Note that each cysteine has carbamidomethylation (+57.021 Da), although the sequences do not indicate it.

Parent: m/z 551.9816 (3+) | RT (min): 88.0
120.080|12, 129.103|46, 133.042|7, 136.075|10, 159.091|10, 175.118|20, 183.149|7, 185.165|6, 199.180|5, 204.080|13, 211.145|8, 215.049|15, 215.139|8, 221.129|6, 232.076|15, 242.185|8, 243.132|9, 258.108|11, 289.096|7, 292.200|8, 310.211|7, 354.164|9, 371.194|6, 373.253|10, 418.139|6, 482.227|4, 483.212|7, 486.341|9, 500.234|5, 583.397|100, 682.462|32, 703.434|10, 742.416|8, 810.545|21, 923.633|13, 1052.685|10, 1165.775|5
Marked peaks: 175.118 -> y1, 373.253 -> y3, 486.341 -> y4, 583.397 -> y5, 292.200 -> y5++, 682.462 -> y6, 810.545 -> y7, 923.633 -> y8, 1052.685 -> y9, 1165.775 -> y10, 232.076 -> b2, 703.434 -> y12-NH3++, 204.080 -> a2, 183.149 -> PL-CO internal, 211.145 -> PL internal, 242.185 -> LK internal, 258.108 -> QE internal, 289.096 -> CQ internal, 310.211 -> VPL internal, 371.194 -> QEL internal, 418.139 -> CQE internal, 500.234 -> QELE internal, 133.042 -> immonium C(cam)
Possible identities:
1) ACQELELKVPLVVR, 99%
Modifications: only the fixed ones | Formula: C73H128N20O21S | Intensity explained: 68% | Bonds covered: 10 of 13 | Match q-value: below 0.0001 | Source protein: Succinate--CoA ligase [GDP-forming] subunit beta, mitochondrial (Suclg2, A0A8I6AHY6) | Residues: 389-402 | Precursor neutral mass: 1652.923 Da | Residues the ladder does not order: A1-C2, Q3-E4

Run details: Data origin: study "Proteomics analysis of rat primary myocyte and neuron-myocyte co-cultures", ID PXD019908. Biological source: Rattus norvegicus. For digestion, trypsin was used. Measured on Q Exactive.